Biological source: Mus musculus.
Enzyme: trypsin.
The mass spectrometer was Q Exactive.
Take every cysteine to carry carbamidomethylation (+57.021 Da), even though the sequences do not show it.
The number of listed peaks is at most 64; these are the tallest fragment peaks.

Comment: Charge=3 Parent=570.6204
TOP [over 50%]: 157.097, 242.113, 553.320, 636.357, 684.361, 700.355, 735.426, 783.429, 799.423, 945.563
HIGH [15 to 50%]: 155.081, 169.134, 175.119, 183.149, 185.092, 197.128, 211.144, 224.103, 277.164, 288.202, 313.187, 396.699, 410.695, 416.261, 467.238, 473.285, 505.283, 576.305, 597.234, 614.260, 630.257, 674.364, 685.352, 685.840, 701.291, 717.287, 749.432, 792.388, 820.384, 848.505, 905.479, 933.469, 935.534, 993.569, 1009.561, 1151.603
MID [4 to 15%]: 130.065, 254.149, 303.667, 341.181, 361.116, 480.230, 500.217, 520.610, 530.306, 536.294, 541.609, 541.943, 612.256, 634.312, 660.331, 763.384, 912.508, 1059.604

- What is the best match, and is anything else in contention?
  SPGVMDNPLVM(+15.99)HQLR (0.98)

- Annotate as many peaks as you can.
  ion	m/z
y1	175.119
y2	288.202
y3	416.261
y4	553.320
y4++	277.164
y5	700.355
y6	799.423
y7	912.508
y8	1009.561
y8++	505.283
y13++	763.384
y14+++	541.609
b2	185.092
b3	242.113
b4	341.181
b7	701.291
y4-NH3	536.294
y5-CH4SO	636.357
y6-CH4SO	735.426
y7-CH4SO	848.505
y8-CH4SO	945.563
y8-CH4SO++	473.285
y9-CH4SO	1059.604
b3-H2O	224.103
a2	157.097
a4	313.187
int. PGV	254.149
int. MDN	361.116
int. PGVMD	500.217
int. PGVMDN	614.260
y14+++ M+1	541.943